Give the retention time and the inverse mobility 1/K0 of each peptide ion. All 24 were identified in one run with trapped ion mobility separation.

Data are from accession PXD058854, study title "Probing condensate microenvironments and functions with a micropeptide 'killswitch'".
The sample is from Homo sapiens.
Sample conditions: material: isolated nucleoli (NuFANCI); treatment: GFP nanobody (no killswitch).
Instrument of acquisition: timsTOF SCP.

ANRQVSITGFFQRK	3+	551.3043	32.5	0.843
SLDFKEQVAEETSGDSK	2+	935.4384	27.5	1.116
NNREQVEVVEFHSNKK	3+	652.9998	17.1	0.915
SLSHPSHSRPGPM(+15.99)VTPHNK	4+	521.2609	11.2	0.818
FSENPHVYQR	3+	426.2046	16.7	0.764
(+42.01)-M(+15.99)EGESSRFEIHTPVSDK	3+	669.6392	29.0	0.886
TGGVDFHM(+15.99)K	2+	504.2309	13.9	0.821
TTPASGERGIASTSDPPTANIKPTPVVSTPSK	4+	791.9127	28.8	0.990
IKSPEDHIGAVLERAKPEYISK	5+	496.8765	32.2	0.832
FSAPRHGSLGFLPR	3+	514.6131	31.0	0.812
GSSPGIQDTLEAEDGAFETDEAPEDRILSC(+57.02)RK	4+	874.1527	40.8	1.004
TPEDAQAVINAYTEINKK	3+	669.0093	38.8	0.925
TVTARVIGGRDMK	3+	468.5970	16.6	0.759
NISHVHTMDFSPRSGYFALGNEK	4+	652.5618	35.1	0.909
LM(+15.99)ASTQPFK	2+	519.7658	21.3	0.837
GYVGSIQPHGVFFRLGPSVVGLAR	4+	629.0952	48.2	0.929
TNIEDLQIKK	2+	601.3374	23.8	0.900
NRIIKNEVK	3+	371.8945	11.3	0.723
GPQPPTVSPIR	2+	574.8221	25.6	0.867
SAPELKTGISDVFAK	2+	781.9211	36.2	1.064
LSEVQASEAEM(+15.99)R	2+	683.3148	16.2	0.963
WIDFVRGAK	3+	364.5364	32.6	0.693
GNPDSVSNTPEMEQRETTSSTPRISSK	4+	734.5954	21.0	0.950
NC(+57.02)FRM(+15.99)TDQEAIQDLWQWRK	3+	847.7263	42.2	1.041